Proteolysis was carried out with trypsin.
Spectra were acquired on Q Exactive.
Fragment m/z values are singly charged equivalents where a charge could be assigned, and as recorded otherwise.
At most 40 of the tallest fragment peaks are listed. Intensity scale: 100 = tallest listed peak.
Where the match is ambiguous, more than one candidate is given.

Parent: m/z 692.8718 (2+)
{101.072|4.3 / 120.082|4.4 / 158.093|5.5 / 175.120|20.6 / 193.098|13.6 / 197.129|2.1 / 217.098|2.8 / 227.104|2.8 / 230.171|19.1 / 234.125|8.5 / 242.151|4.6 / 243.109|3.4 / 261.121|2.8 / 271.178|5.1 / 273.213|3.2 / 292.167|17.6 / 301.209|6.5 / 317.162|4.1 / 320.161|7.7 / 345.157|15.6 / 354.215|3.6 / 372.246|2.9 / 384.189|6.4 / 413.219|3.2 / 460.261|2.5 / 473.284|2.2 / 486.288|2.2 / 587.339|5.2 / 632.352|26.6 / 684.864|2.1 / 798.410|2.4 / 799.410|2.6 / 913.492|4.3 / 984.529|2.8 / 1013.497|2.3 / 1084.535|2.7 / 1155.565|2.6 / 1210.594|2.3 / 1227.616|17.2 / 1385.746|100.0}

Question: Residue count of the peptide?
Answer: Its length is 12 residues.

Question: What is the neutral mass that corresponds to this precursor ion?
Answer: Taking the proton mass 1.00728 off the m/z and then multiplying by 2 gives 1383.729 Da.

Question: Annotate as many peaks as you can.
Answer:
m/z 175.120: y1
m/z 798.410: y8
m/z 1013.497: y10
m/z 1084.535: y11
m/z 301.209: b1
m/z 372.246: b2
m/z 486.288: b3
m/z 587.339: b4
m/z 913.492: b8
m/z 984.529: b9
m/z 158.093: y1-17
m/z 384.189: y3-17
m/z 273.213: a1
m/z 230.171: intact tag

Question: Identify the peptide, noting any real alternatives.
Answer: [TMT6plex]-AANTPSAAAPER
Confidence: 99%
Close rivals: none

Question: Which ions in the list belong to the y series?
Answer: y1, y8, y10 and y11.